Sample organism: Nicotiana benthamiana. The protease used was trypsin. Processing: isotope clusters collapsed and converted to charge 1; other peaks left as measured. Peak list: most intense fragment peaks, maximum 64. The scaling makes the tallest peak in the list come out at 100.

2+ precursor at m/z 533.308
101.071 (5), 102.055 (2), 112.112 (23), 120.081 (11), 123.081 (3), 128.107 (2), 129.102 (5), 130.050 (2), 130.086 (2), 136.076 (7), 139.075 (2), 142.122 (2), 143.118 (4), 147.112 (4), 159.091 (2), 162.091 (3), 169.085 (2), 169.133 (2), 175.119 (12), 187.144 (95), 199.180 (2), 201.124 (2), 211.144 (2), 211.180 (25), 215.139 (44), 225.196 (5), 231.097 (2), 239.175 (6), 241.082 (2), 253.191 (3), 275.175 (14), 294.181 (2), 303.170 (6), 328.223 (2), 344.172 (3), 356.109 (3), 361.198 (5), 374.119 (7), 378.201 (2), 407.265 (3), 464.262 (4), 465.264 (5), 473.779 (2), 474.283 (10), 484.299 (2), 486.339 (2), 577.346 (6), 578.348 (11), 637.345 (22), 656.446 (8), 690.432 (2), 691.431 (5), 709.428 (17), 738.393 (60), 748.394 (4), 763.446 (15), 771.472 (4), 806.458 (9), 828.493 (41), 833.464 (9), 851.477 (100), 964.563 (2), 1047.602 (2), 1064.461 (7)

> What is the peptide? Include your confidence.
TLLTYLWR, secure

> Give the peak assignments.
immonium Y (136.076) | immonium W (159.091) | y1 (175.119) | a2 (187.144) | b2 (215.139) | b3 (328.223) | y2-17 (344.172) | y2 (361.198) | LTY internal (378.201) | y7-18^2 (473.779) | y3 (474.283) | y4 (637.345) | y5 (738.393) | y6-18 (833.464) | y6 (851.477) | y7 (964.563)

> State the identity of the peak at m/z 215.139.
Ion b2 is the peak at m/z 215.139: the first 2 residues (TL), charge 1+.

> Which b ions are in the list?
b2 and b3.

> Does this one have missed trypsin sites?
Zero missed sites.